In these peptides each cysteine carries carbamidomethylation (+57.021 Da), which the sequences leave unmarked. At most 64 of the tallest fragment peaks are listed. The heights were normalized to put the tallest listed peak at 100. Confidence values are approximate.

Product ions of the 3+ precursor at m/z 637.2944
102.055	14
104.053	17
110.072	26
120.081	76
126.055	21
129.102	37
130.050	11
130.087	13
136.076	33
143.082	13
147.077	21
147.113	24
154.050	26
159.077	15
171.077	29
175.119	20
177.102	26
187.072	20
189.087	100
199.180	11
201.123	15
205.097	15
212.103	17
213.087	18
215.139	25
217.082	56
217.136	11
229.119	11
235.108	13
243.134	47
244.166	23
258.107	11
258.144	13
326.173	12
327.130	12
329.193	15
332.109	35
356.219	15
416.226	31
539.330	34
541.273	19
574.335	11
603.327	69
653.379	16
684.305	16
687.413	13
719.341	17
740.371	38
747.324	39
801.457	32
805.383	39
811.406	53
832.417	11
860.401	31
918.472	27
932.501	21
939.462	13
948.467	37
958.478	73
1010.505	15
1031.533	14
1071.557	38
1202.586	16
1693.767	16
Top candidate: SEDAASFMLFAAQHEQK (99%)
Chemical formula: C83H124N22O28S
Precursor mass error: -3.3 ppm
Cleavages seen: 8 of 16
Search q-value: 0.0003
Precursor neutral mass: 1908.861 Da
Annotated peaks:
102.055,immonium E
104.053,immonium M
110.072,immonium H
120.081,immonium F
129.102,y1-H2O+
130.087,y1-NH3+
147.113,y1+
189.087,a2+
217.082,b2+
258.107,int. DAA
258.144,y2-NH3+
332.109,b3+
541.273,y4+
740.371,y6+
811.406,y7+
958.478,y8+
1071.557,y9+

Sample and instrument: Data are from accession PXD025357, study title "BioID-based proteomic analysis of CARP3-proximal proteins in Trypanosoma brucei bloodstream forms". The sample was obtained from Trypanosoma brucei. The sample: material: cells; time: bloodstream form. Digestion was done with trypsin. Acquisition instrument: Q Exactive. Peaks come from MaxQuant's processed lists, in which most multiply charged fragments are given as 1+.